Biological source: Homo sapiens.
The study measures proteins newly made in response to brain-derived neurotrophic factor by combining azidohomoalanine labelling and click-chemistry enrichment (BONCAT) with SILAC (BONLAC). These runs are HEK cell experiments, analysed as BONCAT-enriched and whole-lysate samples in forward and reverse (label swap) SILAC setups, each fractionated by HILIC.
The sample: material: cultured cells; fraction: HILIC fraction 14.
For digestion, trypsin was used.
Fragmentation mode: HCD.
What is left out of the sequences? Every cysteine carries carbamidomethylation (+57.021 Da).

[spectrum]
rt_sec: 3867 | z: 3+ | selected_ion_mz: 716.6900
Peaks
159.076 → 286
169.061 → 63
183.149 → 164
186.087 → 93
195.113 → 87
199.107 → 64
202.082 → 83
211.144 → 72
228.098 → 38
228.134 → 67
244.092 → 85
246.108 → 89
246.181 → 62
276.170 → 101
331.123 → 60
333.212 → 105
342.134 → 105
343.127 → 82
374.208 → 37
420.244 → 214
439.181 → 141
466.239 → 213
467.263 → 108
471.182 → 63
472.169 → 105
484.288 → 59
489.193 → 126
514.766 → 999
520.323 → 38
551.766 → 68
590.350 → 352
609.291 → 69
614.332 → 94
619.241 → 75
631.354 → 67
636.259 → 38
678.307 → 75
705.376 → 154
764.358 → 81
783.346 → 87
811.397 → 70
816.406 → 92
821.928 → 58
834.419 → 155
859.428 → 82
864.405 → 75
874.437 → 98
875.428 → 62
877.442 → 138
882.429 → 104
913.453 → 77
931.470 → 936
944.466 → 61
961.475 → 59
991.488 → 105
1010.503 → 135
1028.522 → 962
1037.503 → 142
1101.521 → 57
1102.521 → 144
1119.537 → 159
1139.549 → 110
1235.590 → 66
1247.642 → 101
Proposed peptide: TGSNEFKLNQPPEDGISSVK via the M+1 peak
Match probability: 0.90
Mods: none
Chemical formula: C92H147N25O34
Monoisotopic mass: 2146.0542 Da
Share of listed intensity explained: 77%
Bonds covered: 15 of 19
Taxon: Homo sapiens
Order taken from the database: T1-G2, N4-E5, G15-I16, V19-K20
Ion assignments: y2 246.181, y3 333.212, y4 420.244, y6 590.350, y7 705.376, y8 834.419, y9 931.470, y9²⁺ 466.239, y10 1028.522, y10²⁺ 514.766, b2 159.076, b3 246.108, b5 489.193, b6 636.259, b7 764.358, b8 877.442, b9 991.488, b10 1119.537, y8-H2O 816.406, y9-H2O 913.453, y11-NH3 1139.549, b3-H2O 228.098, b4-NH3 343.127, b5-H2O 471.182, b5-NH3 472.169, b6-NH3 619.241, b8-H2O 859.428, b10-H2O 1101.521, b10-NH3 1102.521, b10-NH3²⁺ 551.766, int(PP) 195.113, int(SN) 202.082, int(LN) 228.134, int(NE) 244.092, int(FK) 276.170, int(SNE) 331.123, int(PPED) 439.181, int(KLNQ) 484.288, int(PPEDGI) 609.291